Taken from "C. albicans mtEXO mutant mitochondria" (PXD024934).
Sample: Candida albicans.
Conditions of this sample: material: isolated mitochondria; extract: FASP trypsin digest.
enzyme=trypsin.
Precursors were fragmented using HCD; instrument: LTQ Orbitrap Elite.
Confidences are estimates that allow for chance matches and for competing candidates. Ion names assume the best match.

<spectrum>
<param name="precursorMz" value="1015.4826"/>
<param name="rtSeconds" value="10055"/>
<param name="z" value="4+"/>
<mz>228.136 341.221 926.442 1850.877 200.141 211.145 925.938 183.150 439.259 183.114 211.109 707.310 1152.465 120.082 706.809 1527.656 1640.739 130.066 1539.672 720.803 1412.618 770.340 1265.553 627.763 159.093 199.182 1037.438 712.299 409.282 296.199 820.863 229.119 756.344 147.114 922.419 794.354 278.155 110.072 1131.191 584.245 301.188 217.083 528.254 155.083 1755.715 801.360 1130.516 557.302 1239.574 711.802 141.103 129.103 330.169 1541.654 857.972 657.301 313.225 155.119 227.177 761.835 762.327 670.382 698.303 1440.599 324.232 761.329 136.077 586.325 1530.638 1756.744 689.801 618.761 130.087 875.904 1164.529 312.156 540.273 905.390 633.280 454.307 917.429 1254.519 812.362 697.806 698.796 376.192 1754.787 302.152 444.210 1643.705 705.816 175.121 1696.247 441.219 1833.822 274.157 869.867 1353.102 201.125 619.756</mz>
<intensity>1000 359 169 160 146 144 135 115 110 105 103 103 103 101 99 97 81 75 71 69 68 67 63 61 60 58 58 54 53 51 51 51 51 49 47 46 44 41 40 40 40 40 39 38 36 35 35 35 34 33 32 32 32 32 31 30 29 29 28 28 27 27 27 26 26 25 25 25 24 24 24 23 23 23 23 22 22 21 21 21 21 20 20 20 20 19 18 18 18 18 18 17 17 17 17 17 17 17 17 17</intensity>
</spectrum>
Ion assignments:
147.114,y1 +K
278.155,y2 +M
441.219,y3 +Y
528.254,y4 +S
657.301,y5 +E
794.354,y6 +H
922.419,y7 +Q
1037.438,y8 +D
1152.465,y9 +D
1265.553,y10 +I
633.280,y10++
1412.618,y11 +F
706.809,y11++
1527.656,y12 +D
1640.739,y13 +I
820.863,y13++
1850.877,y15 +PI
925.938,y15++
1130.516,y29+++
228.136,b2 +LN
341.221,b3 +I
454.307,b4 +I
670.382,b6 +DT
129.103,y1-H2O
130.087,y1-NH3
905.390,y7-NH3
697.806,y11-H2O++
698.303,y11-NH3++
812.362,y13-NH3++
917.429,y15-NH3++
211.109,b2-NH3
200.141,a2
313.225,a3
155.083,PG internal
183.150,PI-CO internal
199.182,II-CO internal
201.125,ID-CO internal
211.145,PI internal
217.083,DT internal
227.177,II internal
229.119,ID internal
302.152,PGF internal
312.156,IDT-H2O internal
324.232,PII internal
330.169,IDT internal
439.259,PIID internal
586.325,PIIDF internal
110.072,H immonium
120.082,F immonium
136.077,Y immonium
159.093,W immonium
707.310,y11++ iso1
926.442,y15++ iso1
Top candidate: LNIIDTPGFGNNVDNHDSWVPIIDFIDDQHESYMK [99%]
Elemental formula: C181H264N46O59S | Calculated monoisotopic mass: 4057.8792 Da | Matched intensity: 73% | Bond coverage: 18 of 34 | Precursor neutral mass: 4057.901 Da